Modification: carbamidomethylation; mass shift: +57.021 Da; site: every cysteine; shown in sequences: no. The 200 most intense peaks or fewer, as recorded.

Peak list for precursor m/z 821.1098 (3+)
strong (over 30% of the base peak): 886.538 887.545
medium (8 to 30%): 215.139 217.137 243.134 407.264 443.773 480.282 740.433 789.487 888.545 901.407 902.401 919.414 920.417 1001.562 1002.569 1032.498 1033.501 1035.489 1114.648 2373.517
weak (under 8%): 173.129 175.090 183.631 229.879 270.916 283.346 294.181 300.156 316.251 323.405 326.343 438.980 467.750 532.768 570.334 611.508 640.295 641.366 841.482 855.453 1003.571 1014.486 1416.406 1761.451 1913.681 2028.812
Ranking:
1. ELAGSFENAILAMLDPPVIYAVK | fairly confident
PTMs: none
Chemical formula: C114H181N25O33S
Error: +4.1 ppm
Share of listed intensity explained: 67%
Backbone bonds with an ion: 8 of 22
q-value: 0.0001
Annotated peaks: 886.538 y8, 887.545 y8 isotope, 919.414 b9, 1001.562 y9, 789.487 y7, 1002.569 y9 isotope, 215.139 a2, 888.545 y8 2nd isotope, 1032.498 b10, 1033.501 b10 isotope, 920.417 b9 isotope, 901.407 b9-H2O, 480.282 y4, 243.134 b2, 407.264 internal-PPVI, 443.773 y8++, 1114.648 y10, 1014.486 b10-H2O, 641.366 internal-PPVIYA, 1003.571 y9 2nd isotope, 294.181 internal-PPV

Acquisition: Species: Dicentrarchus labrax. Recorded for this sample: material: liver; time: 85 days of feeding. The proteins underwent trypsin digestion. Spectra from Q Exactive.